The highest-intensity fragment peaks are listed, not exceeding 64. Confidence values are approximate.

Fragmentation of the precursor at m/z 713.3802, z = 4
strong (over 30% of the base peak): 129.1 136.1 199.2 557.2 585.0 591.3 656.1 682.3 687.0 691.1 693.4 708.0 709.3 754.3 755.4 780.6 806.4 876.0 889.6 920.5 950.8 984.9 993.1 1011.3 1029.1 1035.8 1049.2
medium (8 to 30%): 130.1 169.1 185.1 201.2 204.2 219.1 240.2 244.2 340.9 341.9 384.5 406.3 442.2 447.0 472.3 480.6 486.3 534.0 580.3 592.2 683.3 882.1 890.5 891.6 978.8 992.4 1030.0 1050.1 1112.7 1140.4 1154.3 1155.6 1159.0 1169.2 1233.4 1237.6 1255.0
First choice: IDRPEAISEEKLREIFGLYGQTTGK
P(correct): 99%
Formula: C126H204N34O41; Theoretical neutral mass: 2849.4923 Da; Matched intensity: 42%; Backbone bonds with an ion: 12 of 24; Precursor neutral mass: 2849.492 Da
Assigned peaks: 682.3 -> b6; 136.1 -> immonium Y; 591.3 -> y6; 754.3 -> y7; 129.1 -> y1-18; 1049.2 -> b18(2+); 984.9 -> y17(2+); 920.5 -> y16(2+); 691.1 -> b12(2+); 1011.3 -> b9; 683.3 -> b6 isotope; 1140.4 -> b10; 992.4 -> b17(2+); 406.3 -> y4; 1159.0 -> b20(2+); 592.2 -> y6 isotope; 442.2 -> b8(2+); 204.2 -> y2; 534.0 -> y5; 341.9 -> b6(2+); 201.2 -> a2; 1233.4 -> y22(2+)

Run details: This one is from Xenopus laevis. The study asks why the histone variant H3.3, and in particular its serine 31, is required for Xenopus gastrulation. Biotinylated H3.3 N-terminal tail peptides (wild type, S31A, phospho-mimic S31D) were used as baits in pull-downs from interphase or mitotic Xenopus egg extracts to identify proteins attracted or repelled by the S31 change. The sample: material: egg extract; extract: biotinylated H3.3 N-terminal tail peptide pull-down, streptavidin beads. The protease used was trypsin. Instrument = Orbitrap Fusion; fragmentation = HCD. Expect fragment mass errors of up to 0.5 m/z.